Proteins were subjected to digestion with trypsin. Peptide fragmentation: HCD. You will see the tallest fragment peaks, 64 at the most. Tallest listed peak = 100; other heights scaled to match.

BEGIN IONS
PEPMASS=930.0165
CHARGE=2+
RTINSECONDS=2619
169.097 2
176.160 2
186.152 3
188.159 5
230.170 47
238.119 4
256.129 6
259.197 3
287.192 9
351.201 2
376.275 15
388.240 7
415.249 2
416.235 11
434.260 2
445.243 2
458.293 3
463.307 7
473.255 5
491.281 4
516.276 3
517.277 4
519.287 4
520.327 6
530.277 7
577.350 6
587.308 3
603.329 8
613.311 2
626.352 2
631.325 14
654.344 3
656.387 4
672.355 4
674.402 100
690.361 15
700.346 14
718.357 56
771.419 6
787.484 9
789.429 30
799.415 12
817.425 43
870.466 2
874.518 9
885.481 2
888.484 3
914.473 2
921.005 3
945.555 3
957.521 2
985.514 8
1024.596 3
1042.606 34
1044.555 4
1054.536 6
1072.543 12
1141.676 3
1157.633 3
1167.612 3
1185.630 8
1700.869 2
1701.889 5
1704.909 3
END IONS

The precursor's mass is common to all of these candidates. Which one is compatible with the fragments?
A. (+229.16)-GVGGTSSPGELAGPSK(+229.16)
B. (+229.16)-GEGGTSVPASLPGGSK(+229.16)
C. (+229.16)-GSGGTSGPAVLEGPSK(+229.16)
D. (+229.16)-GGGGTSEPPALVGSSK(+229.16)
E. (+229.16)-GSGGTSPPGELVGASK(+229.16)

Pick B, (+229.16)-GEGGTSVPASLPGGSK(+229.16). The b and y ion matches total 3 for A, 21 for B, 3 for C, 3 for D and 4 for E.

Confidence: 99%
Assignments: 376.275 is y1, 463.307 is y2, 520.327 is y3, 577.350 is y4, 674.402 is y5, 787.484 is y6, 874.518 is y7, 945.555 is y8, 1042.606 is y9, 1141.676 is y10, 287.192 is b1, 416.235 is b2, 473.255 is b3, 530.277 is b4, 631.325 is b5, 718.357 is b6, 817.425 is b7, 914.473 is b8, 985.514 is b9, 1072.543 is b10, 1185.630 is b11, 656.387 is y5-H2O, 1024.596 is y9-H2O, 613.311 is b5-H2O, 700.346 is b6-H2O, 799.415 is b7-H2O, 1054.536 is b10-H2O, 1167.612 is b11-H2O, 259.197 is a1, 388.240 is a2, 603.329 is a5, 690.361 is a6, 789.429 is a7, 957.521 is a9, 1044.555 is a10, 1157.633 is a11, 921.005 is precursor-H2O 2+, 169.097 is internal-PA, 238.119 is internal-PAS-H2O, 256.129 is internal-PAS, 230.170 is whole tag